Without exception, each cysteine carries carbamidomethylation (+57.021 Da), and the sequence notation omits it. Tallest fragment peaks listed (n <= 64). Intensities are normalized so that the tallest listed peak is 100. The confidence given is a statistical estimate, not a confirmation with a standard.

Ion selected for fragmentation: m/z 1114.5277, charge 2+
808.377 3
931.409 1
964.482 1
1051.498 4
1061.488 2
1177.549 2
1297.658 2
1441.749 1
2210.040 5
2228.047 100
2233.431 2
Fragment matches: 808.377: y9, 1051.498: y12, 931.409: b9, 1177.549: b11, 2228.047: precursor
Putative peptide: TNSNTGNLEFVSGVSTGTGNSGK [tentative]
Neutral mass: 2227.041 Da

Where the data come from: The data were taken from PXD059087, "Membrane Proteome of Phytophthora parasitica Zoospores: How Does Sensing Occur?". Taxonomy: Phytophthora nicotianae. Sample conditions: material: zoospore cell body membrane fraction; time: zoospore stage; medium: V8 liquid medium, then 2% water agar for 7 days, zoospores released in water; extract: membrane-enriched (Mem-PER), SDS-PAGE gel band in-gel tryptic digest. Cleavage enzyme: trypsin. The experiment used timsTOF Pro as its mass spectrometer.